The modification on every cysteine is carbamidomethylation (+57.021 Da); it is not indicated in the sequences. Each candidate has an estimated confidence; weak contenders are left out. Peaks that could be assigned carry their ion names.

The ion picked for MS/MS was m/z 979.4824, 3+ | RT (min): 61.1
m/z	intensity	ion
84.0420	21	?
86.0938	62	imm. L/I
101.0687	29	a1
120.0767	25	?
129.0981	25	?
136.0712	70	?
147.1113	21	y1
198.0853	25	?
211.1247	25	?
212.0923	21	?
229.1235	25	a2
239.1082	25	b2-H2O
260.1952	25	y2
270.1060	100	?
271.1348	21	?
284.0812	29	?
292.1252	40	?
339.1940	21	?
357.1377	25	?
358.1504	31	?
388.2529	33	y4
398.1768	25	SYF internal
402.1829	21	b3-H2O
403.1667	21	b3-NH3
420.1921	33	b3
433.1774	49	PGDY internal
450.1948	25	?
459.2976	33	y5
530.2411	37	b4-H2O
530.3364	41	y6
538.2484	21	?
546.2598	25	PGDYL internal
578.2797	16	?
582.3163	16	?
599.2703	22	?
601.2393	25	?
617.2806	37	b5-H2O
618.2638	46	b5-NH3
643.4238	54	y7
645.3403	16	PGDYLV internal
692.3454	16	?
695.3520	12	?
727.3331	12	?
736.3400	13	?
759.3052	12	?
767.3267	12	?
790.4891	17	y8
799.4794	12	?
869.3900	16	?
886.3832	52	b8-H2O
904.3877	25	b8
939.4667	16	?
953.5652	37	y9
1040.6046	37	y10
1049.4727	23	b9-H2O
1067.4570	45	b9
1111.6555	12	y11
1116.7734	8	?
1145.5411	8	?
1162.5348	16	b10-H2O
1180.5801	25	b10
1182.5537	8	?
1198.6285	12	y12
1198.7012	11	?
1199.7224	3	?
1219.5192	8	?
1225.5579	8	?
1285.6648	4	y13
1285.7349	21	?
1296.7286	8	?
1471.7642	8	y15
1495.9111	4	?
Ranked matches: {"QQYQSPGDYLVEGDASSASYFLAAGAIK": 0.99}
Modifications: none; Chemical formula: C131H194N32O45; Precursor mass error: +12.9 ppm; Backbone bonds with an ion: 17 of 27; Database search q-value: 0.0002

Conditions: The enzyme used for digestion was trypsin.